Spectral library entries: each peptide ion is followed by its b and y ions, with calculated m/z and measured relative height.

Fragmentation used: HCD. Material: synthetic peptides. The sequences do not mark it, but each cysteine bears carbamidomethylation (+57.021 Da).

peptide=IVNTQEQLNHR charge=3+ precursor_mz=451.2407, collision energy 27
175.1190 6 y1
213.1598 19 b2
312.1779 8 y2
327.2027 2 b3
398.7067 2 y6^2+
426.2208 14 y3
462.7359 9 y7^2+
513.2598 27 y8^2+
539.3049 13 y4
570.2812 100 y9^2+
619.8154 48 y10^2+
667.3634 15 y5
796.4060 20 y6
924.4646 11 y7
1025.5123 4 y8

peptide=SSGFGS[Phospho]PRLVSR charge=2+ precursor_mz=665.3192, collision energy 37
175.0713 9 b2
175.1190 58 y1
232.0928 12 b3
262.1510 18 y2
361.2194 13 y3
364.2323 100 y6^2+
474.3035 15 y4
578.2872 4 y10^2+
727.4573 5 y6

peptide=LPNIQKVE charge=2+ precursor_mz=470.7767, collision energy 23
148.0604 9 y1
211.1441 9 b2
247.1288 4 y2
325.1870 5 b3
365.7083 3 y6^2+
375.2238 4 y3
397.2502 6 b7^2+
414.2347 100 y7^2+
438.2711 5 b4
503.2824 9 y4
566.3297 3 b5
616.3665 6 y5
730.4094 19 y6
793.4930 6 b7
827.4622 12 y7